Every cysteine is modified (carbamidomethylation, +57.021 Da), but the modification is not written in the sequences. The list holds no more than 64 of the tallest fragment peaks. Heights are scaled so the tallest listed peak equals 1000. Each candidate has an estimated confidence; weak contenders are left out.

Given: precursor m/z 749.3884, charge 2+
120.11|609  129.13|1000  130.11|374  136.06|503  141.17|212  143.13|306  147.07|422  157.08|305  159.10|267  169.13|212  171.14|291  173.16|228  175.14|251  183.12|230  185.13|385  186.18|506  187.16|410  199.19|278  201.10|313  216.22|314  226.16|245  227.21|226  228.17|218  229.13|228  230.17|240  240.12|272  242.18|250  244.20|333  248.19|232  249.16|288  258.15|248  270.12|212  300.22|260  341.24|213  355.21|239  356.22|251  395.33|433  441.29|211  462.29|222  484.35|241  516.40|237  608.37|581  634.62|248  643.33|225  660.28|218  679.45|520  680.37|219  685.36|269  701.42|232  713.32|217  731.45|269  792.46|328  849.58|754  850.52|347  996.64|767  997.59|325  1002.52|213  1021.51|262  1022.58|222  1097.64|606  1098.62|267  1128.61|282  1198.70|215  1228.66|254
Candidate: ANNTTFGLAGGVFTK
Reliability: firm
Modifications: none; Elemental formula: C67H104N18O21; Calculated monoisotopic mass: 1496.7623 Da; Mass error: -0.1 ppm; Intensity explained: 44%; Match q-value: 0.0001; Source protein: Aldehyde dehydrogenase domain-containing protein (A0A913WQ68); Position in protein: 448-462; Organism: Exaiptasia diaphana; Neutral mass: 1496.762 Da
Annotation:
| m/z | ion |
|---|---|
| 120.11 | F immonium |
| 129.13 | y1-H2O+ |
| 147.07 | y1+ |
| 169.13 | b2-NH3+ |
| 186.18 | b2+ |
| 230.17 | y2-H2O+ |
| 248.19 | y2+ |
| 300.22 | b3+ |
| 395.33 | y3+ |
| 484.35 | b5-H2O+ |
| 608.37 | y6+ |
| 679.45 | y7+ |
| 680.37 | y7+ M+1 |
| 792.46 | y8+ |
| 849.58 | y9+ |
| 850.52 | y9+ M+1 |
| 996.64 | y10+ |
| 997.59 | y10+ M+1 |
| 1097.64 | y11+ |
| 1098.62 | y11+ M+1 |
| 1198.70 | y12+ |

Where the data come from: Species sampled: Exaiptasia diaphana. The sample: material: host tissue fraction (symbionts removed). Peptides were generated by digestion with trypsin. Precursors were fragmented using HCD; instrument: Orbitrap Fusion Lumos. Fragment m/z values are accurate only to about 0.5.